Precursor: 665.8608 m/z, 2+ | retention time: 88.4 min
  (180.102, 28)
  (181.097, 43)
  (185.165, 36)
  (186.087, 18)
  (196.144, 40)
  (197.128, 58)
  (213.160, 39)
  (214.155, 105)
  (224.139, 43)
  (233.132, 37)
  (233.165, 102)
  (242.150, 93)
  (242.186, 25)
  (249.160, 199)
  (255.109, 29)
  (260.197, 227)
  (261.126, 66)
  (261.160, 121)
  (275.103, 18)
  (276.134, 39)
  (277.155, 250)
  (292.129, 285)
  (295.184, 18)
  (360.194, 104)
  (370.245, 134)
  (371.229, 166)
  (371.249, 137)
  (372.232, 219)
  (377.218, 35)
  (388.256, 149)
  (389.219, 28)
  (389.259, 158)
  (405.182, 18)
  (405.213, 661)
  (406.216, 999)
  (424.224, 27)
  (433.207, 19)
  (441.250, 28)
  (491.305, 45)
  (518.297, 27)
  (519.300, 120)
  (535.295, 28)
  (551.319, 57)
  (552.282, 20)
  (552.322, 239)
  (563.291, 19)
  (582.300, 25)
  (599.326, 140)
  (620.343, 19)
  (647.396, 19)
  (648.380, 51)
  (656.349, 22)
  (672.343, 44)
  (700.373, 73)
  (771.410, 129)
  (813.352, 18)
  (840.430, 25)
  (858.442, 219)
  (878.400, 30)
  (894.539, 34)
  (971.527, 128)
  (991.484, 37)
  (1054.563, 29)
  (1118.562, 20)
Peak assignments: {"599.326": "y5", "700.373": "y6 +T", "771.410": "y7 +A", "858.442": "y8 +S", "971.527": "y9 +L", "1118.562": "y10 +M(+15.99)", "213.160": "b2 +VL", "360.194": "b3 +M(+15.99)", "582.300": "y5-NH3", "840.430": "y8-H2O", "1054.563": "y10-CH4SO", "185.165": "a2"}
Interpretation: VLM(+15.99)LSATPVNNR
Conf.: 90%
Modified residues: oxidation on M3
Formula: C56H99N17O18S
Monoisotopic mass: 1329.7075 Da
Share of listed intensity explained: 15%
Cleavages seen: 6 of 11
Source protein: DNA-dependent ATPase, SNF2 family protein (CT0906, Q8KDY8)
Location: 378-389
Species: Chlorobaculum tepidum
Precursor neutral mass: 1329.707 Da
Residues the ladder does not order: V1-L2, P8-R12

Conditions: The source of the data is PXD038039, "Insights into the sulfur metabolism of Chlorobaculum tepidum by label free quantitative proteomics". Source organism: Chlorobaculum tepidum TLS. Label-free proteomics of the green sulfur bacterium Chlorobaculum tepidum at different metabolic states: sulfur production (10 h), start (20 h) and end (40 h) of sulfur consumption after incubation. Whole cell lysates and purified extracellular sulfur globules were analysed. The sample: material: whole cell lysate; time: 40 hours post incubation. Proteins were digested with trypsin. Ion dissociation was performed by HCD.